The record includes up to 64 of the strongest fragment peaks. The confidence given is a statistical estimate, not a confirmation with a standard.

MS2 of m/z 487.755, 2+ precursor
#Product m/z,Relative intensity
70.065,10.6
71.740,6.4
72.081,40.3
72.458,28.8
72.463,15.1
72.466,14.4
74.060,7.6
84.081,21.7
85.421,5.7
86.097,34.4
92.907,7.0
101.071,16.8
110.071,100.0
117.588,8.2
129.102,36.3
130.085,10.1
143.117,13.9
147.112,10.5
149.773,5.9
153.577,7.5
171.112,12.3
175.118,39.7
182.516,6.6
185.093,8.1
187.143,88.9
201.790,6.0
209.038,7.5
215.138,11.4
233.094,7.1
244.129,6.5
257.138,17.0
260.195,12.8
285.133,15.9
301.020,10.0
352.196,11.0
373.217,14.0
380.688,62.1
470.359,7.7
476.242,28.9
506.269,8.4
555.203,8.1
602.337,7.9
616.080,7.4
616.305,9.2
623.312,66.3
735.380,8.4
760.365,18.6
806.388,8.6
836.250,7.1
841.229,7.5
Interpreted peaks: 74.06 is a1 | 86.10 is immonium L/I | 110.07 is immonium H | 175.12 is y1 | 187.14 is a2 | 215.14 is b2 | 257.14 is internal HF-CO | 285.13 is internal HF | 352.20 is b3 | 380.69 is y6++ | 476.24 is y4 | 623.31 is y5 | 760.37 is y6
Call: TLHFATER
How sure: very high, 99%
Elemental formula: C43H67N13O13
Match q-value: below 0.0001
Source protein: Glutamate dehydrogenase (gdhA, A0A0K2G876)
Organism: Nitrospira moscoviensis
Residues whose order the peaks leave open: T1-L2, A5-E7

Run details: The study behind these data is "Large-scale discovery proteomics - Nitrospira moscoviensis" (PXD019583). Organism of origin: Nitrospira moscoviensis. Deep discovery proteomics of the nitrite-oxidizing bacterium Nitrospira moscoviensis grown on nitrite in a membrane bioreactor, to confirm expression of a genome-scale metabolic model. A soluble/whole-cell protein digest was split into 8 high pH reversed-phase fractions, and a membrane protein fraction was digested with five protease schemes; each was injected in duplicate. Recorded for this sample: run type: fraction series; strain: M-1; genome: NZ_CP011801.1; material: cells; medium: NOB mineral salts medium with nitrite; setting: membrane bioreactor, steady state; extract: soluble protein fraction, high pH reversed-phase fractionated; fraction: high pH fraction 8. Enzyme: trypsin. The instrument in this experiment was Q Exactive.